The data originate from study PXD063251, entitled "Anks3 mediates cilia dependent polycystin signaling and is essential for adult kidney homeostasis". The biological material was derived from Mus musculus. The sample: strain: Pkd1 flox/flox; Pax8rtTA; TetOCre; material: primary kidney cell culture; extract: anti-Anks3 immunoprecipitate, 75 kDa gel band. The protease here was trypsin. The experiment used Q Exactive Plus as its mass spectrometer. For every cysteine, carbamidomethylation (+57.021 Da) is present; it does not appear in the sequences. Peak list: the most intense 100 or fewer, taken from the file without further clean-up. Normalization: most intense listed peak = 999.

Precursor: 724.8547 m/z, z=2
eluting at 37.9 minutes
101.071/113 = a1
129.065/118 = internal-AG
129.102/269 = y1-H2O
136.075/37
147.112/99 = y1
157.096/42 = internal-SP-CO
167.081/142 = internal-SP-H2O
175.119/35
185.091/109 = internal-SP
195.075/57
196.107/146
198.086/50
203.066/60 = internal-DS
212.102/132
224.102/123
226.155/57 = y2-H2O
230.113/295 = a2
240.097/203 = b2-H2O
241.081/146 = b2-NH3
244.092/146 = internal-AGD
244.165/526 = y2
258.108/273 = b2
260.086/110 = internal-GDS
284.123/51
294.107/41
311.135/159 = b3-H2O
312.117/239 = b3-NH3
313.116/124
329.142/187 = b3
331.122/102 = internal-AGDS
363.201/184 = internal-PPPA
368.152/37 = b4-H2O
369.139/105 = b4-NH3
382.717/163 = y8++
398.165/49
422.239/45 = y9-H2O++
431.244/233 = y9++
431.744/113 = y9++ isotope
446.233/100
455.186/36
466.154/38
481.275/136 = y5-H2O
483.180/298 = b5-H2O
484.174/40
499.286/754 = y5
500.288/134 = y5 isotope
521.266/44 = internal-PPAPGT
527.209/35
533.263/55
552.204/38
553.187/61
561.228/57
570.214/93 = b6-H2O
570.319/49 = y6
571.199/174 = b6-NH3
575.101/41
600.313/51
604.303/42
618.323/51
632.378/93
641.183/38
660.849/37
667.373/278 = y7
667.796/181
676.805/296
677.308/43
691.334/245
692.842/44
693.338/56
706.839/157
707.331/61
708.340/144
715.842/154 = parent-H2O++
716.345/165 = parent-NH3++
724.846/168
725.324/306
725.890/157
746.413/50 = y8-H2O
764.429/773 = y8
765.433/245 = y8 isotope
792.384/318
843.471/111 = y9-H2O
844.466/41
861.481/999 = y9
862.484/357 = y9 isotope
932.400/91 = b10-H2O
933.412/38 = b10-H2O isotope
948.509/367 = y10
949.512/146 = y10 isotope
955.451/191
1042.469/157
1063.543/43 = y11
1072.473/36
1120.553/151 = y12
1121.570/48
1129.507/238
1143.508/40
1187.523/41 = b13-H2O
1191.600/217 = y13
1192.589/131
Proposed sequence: QEAGDSPPPAPGTPK
Match confidence: secure
Mods: none; Calculated mass: 1447.6943 Da; Share of listed intensity explained: 68%; Backbone bonds with an ion: 11 of 14; Source protein: Transcription initiation factor TFIID subunit 6 (Taf6, Q62311); Organism: Mus musculus; Order not shown by the fragments: Q1-E2, P11-T13